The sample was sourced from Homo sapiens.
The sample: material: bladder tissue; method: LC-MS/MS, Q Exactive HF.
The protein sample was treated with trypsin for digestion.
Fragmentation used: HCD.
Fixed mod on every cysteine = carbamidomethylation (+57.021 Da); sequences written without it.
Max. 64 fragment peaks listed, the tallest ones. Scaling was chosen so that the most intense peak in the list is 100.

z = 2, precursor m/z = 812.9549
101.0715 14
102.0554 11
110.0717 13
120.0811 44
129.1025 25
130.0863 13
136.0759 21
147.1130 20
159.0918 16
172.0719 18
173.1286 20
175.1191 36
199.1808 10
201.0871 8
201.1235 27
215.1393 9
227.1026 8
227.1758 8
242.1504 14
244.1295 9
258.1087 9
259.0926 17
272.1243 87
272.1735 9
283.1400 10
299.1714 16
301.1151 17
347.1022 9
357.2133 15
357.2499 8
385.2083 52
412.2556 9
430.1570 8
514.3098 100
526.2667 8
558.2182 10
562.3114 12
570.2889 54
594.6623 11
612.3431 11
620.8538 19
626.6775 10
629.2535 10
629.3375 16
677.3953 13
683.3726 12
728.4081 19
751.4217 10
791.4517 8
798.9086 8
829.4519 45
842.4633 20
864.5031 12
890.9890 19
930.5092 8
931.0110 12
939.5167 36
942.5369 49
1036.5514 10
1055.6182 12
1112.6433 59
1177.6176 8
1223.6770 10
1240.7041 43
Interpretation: [Carbamyl]-DLIQGLLTVDPNKR
Estimated probability: 99%
Other contenders: nothing close
Monoisotopic mass: 1623.8944 Da
Intensity explained: 61%
Protein match: Ribosomal protein S6 kinase alpha-5 (RPS6KA5, O75582)
Protein positions: 662-675
Protein's organism: Homo sapiens
Observed mass: 1623.895 Da
Stretches of unproven order: D1-L2, P11-K13
Ions assigned: 101.0715 = imm. Q, 173.1286 = int. TV-CO, 175.1191 = y_1, 199.1808 = int. LI-CO, 201.1235 = int. TV, 215.1393 = int. LT, 227.1758 = int. LI, 242.1504 = int. IQ, 244.1295 = a_2, 272.1243 = b_2, 299.1714 = int. IQG, 357.2133 = a_3, 385.2083 = b_3, 412.2556 = int. LIQG, 514.3098 = y_4, 570.2889 = b_5, 612.3431 = y_11-NH3^2+, 620.8538 = y_11^2+, 629.3375 = y_5, 677.3953 = y_12^2+, 683.3726 = b_6, 728.4081 = y_6, 829.4519 = y_7, 942.5369 = y_8, 1055.6182 = y_9, 1112.6433 = y_10, 1223.6770 = y_11-NH3, 1240.7041 = y_11